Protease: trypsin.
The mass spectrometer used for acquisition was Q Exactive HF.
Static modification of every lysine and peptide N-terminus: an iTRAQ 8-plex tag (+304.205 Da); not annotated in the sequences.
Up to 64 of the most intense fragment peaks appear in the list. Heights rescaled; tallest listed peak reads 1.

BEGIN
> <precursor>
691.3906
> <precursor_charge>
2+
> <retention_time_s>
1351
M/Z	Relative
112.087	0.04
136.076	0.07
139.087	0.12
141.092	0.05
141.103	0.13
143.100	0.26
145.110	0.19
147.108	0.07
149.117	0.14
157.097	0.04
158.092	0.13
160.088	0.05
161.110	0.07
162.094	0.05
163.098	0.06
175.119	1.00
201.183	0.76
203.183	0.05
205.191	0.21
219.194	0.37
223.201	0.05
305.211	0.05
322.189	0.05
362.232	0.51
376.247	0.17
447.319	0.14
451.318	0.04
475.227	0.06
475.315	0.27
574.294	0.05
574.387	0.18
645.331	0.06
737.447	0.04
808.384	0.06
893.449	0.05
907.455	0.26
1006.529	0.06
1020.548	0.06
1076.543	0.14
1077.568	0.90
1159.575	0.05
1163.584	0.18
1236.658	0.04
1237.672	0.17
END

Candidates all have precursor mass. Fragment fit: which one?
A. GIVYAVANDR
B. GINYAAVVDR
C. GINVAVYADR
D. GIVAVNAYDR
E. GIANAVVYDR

A fits best.

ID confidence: secure, 99%
Ions assigned:
175.119,y1
475.227,y4
574.294,y5
645.331,y6
808.384,y7
907.455,y8
1020.548,y9
362.232,b1
475.315,b2
574.387,b3
737.447,b4
158.092,y1-NH3
447.319,a2
112.087,imm R-NH3
136.076,imm Y
305.211,intact tag